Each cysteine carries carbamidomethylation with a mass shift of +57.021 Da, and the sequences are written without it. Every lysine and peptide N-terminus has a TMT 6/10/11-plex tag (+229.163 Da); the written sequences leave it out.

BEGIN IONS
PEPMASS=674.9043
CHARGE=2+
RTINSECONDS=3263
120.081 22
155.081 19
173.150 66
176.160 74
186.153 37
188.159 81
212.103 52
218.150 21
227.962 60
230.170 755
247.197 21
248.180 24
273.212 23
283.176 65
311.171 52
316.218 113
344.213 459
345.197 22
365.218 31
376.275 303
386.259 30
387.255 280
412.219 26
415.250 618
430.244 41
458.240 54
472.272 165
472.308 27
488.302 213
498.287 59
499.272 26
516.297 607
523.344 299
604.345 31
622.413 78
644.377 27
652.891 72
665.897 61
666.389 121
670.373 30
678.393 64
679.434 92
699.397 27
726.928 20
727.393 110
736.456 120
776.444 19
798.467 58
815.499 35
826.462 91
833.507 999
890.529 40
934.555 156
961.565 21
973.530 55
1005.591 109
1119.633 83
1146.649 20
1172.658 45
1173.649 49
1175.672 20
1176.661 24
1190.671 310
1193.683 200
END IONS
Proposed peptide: NATPGGVFK
ID confidence: near certain, 99%
Lower-ranked matches: nothing close
Theoretical neutral mass: 1347.7916 Da
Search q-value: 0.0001
From protein: Pinin, isoform B (Pnn, A8JQW3)
Position in protein: 69-77
Taxon: Drosophila melanogaster
Precursor neutral mass: 1347.794 Da
Fragment assignments: {"imm F": 120.08, "internal PG": 155.08, "internal PGG": 212.10, "tag ion": 230.17, "internal PGGV": 311.17, "a1": 316.22, "b1": 344.21, "y1": 376.28, "a2": 387.26, "b2": 415.25, "internal PGGVF": 458.24, "a3": 488.30, "b3-H2O": 498.29, "b3-NH3": 499.27, "b3": 516.30, "y2": 523.34, "y3": 622.41, "parent-H2O++": 665.90, "parent-NH3++": 666.39, "b5": 670.37, "y4": 679.43, "a6": 699.40, "b6": 727.39, "y5": 736.46, "a7": 798.47, "b7": 826.46, "y6": 833.51, "y7": 934.56, "b8": 973.53, "y8": 1005.59}

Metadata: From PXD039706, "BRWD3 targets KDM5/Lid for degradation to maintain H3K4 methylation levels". Source organism: Drosophila melanogaster. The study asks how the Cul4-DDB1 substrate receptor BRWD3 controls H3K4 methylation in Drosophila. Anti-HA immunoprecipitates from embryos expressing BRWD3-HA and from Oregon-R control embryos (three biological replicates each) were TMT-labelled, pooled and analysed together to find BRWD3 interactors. Recorded for this sample: material: embryos; time: 18-24 h after egg laying; extract: anti-HA immunoprecipitation; mixed conditions: BRWD3-HA IP and Oregon-R control IP, 3 replicates each. Proteins were subjected to digestion with trypsin. The fragmentation method was HCD, and the measurements were made on Orbitrap Fusion.